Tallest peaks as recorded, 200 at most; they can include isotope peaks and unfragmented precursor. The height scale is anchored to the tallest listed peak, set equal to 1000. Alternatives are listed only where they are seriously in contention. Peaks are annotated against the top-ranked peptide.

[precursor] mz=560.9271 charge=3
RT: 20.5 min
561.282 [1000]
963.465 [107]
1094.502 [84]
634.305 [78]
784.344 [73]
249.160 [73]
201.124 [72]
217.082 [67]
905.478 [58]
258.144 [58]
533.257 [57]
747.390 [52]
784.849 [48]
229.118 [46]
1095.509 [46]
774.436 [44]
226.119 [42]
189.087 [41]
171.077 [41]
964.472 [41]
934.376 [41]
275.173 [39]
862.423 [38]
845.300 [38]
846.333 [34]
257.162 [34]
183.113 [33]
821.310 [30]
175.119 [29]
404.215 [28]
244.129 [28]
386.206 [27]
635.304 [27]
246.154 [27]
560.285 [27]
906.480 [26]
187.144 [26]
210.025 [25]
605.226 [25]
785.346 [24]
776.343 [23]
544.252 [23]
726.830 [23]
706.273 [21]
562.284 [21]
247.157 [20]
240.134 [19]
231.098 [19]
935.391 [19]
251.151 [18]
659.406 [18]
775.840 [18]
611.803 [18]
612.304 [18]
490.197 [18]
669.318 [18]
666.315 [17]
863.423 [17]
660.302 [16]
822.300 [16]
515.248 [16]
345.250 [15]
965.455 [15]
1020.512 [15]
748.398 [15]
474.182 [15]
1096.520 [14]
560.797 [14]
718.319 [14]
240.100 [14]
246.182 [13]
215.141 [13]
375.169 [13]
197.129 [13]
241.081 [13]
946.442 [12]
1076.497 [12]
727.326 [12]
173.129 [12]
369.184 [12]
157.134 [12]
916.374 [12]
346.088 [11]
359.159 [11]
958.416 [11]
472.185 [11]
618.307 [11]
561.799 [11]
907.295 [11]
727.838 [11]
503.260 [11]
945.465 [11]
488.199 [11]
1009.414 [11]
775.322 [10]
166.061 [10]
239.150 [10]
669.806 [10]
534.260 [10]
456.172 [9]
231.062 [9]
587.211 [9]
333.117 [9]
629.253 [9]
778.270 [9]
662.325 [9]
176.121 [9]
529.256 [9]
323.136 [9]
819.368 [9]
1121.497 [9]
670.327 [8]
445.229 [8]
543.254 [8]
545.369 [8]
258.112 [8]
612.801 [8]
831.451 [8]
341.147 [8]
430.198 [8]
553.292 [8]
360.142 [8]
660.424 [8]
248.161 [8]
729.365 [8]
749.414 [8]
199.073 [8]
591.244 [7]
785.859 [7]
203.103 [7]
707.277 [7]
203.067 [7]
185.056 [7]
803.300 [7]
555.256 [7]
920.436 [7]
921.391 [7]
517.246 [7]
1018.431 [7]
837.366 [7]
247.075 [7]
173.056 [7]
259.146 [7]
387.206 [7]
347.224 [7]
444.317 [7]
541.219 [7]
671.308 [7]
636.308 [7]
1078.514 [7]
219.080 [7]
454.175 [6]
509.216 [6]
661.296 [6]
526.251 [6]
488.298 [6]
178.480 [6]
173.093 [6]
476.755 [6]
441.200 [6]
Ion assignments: 275.17 [y2], 404.22 [y3], 533.26 [y4], 634.31 [y5], 747.39 [y6], 862.42 [y7], 963.47 [y8], 1094.50 [y9], 611.80 [y10 2+], 669.32 [y11 2+], 726.83 [y12 2+], 784.34 [y13 2+], 229.12 [b2], 934.38 [b8], 257.16 [y2-H2O], 258.14 [y2-NH3], 386.21 [y3-H2O], 515.25 [y4-H2O], 946.44 [y8-NH3], 1076.50 [y9-H2O], 916.37 [b8-H2O], 201.12 [a2], 555.26 [parent-NH3 3+], 187.14 [LT-CO internal], 189.09 [TD-CO internal], 197.13 [LT-H2O internal], 199.07 [TD-H2O internal], 203.07 [DD-CO internal], 203.10 [TE-CO internal], 215.14 [LT internal], 217.08 [TD internal], 231.06 [DD internal], 231.10 [TE internal], 244.13 [DK internal], 346.09 [DDD internal], 359.16 [DDK internal], 360.14 [TEE internal], 375.17 [DKM internal], 474.18 [DDDK internal], 488.20 [TEEQ internal], 490.20 [DDKM internal], 259.15 [y2-NH3 isotope], 387.21 [y3-H2O isotope], 534.26 [y4 isotope], 612.30 [y10 2+ isotope], 612.80 [y10 2+ 2nd isotope], 635.30 [y5 isotope], 636.31 [y5 2nd isotope], 727.33 [y12 2+ isotope], 748.40 [y6 isotope], 784.85 [y13 2+ isotope], 785.35 [y13 2+ 2nd isotope], 863.42 [y7 isotope], 964.47 [y8 isotope], 1095.51 [y9 isotope], 1096.52 [y9 2nd isotope]
Proposed sequence: IDDDKMTDLTEEQK (0.99)
Mods: none
Theoretical neutral mass: 1679.7560 Da
Mass error: +2.1 ppm
Backbone bonds with an ion: 12 of 13
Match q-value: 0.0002
Measured neutral mass: 1679.759 Da

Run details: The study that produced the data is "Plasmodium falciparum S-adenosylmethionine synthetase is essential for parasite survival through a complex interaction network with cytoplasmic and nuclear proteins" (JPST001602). Sample conditions: organism: Plasmodium falciparum; strain: NF54; extract: streptavidin pull-down of biotinylated proteins; method: nanoLC-MS/MS Orbitrap Exploris 480 DDA positive mode. The sample was digested using trypsin. Fragmentation | HCD.